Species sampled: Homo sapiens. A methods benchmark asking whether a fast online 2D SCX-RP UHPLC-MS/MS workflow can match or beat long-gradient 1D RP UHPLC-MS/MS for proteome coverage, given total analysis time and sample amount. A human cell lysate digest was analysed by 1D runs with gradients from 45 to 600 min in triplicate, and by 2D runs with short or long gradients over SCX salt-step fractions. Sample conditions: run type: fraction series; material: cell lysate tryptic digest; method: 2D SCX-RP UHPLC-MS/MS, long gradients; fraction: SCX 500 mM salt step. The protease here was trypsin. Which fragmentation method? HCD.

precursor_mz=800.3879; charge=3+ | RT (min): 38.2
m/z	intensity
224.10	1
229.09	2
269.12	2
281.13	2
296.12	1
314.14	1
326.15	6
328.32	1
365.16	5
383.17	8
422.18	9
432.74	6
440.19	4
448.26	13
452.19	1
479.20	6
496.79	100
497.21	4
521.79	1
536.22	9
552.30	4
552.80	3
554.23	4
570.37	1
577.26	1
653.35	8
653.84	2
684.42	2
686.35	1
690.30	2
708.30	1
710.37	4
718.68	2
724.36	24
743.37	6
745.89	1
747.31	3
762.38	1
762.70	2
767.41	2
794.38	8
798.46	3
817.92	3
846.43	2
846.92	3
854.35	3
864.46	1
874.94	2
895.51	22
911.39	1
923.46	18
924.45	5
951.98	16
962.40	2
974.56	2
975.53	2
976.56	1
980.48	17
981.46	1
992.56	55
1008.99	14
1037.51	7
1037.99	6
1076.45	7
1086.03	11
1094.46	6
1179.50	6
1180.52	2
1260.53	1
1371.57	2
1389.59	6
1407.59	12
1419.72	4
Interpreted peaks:
mz,ion
229.09,b(4)
269.12,int. GGGP
296.12,int. PSQ[Deamidated]-H2O
314.14,int. PSQ[Deamidated]
326.15,b(5)
365.16,b(6)-H2O
383.17,b(6)
422.18,b(7)-H2O
440.19,b(7)
448.26,y(10)++
479.20,b(8)-H2O
496.79,y(11)++
497.21,b(8)
536.22,b(9)-H2O
552.80,y(12)-NH3++
554.23,b(9)
570.37,y(5)
653.35,y(14)++
684.42,y(7)
690.30,b(11)-H2O
708.30,b(11)
710.37,y(16)++
743.37,y(28)+++
745.89,y(17)++
747.31,b(12)-H2O
794.38,prec-H2O+++
798.46,y(9)
817.92,y(19)++
846.43,y(20)++
874.94,y(21)++
895.51,y(10)
923.46,y(22)++
951.98,y(23)++
962.40,b(15)-H2O
975.53,y(11)-NH3
980.48,y(24)++
992.56,y(11)
1008.99,y(25)++
1037.51,y(26)++
1076.45,b(17)-H2O
1086.03,y(27)++
1094.46,b(17)
1260.53,b(19)-H2O
1389.59,b(20)-H2O
1407.59,b(20)
1419.72,y(16)
Candidate: GGGGPGGGGPGGGSAGGPSQ[Deamidated]PPGGGGPGIRK, confident, 99%
PTMs: deamidation on Q20; Formula: C98H155N35O36; Bonds covered: 18 of 30; Protein match: Far upstream element-binding protein 2 (KHSRP, Q92945); Measured neutral mass: 2398.142 Da; Order taken from the database: G13-S14, P18-Q20, P27-K31